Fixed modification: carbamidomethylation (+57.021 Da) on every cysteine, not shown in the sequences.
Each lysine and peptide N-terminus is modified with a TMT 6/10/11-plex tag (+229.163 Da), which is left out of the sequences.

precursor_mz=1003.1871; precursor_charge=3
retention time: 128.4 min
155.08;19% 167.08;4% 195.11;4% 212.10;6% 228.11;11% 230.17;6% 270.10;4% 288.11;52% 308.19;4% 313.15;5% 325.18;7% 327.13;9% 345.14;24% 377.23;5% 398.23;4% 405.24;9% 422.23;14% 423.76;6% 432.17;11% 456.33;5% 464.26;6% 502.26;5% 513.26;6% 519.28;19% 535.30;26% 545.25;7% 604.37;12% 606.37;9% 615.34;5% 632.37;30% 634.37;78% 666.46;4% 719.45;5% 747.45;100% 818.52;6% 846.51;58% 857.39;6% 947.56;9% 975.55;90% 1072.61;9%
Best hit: FSAVLVEPPPLNLPSAGLSSQELSGPGD
Est. probability: 90%
Alternatives: none in contention
Chemical formula: C132[13C]4H216N31[15N]O44
Mass error: -11.9 ppm
Intensity explained: 91%
Bonds covered: 12 of 27
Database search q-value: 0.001
Protein match: Transcription intermediary factor 1-beta (Trim28, Q62318)
Protein positions: 805-832
Taxon: Mus musculus
Precursor neutral mass: 3006.539 Da
Termini: one end was not made by the enzyme
Residues the ladder does not order: P9-E22, P26-D28
Fragment matches:
ion	m/z
int GP	155.08
int PP	195.11
int GPG	212.10
whole tag	230.17
y3-18	270.10
y3	288.11
int PPL	308.19
int PSAG	313.15
int PLN	325.18
y4-18	327.13
y4	345.14
b1	377.23
int PPPL	405.24
int PPLN	422.23
y5	432.17
b2	464.26
int PSAGLS	513.26
int PPPLN	519.28
b3	535.30
y6	545.25
a4	606.37
int PPPLNL	632.37
b4	634.37
a5	719.45
b5	747.45
a6	818.52
b6	846.51
a7	947.56
b7	975.55
b8	1072.61

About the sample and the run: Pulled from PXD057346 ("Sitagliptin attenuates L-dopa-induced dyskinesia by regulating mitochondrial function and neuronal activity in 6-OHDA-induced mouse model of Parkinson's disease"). The sample analysed here came from Mus musculus. Recorded for this sample: run type: fraction series; material: striatum; mixed conditions: vehicle + L-dopa and sitagliptin + L-dopa; fraction: fraction 09. Proteolytic enzyme: trypsin. Instrument: Orbitrap Exploris 240, HCD.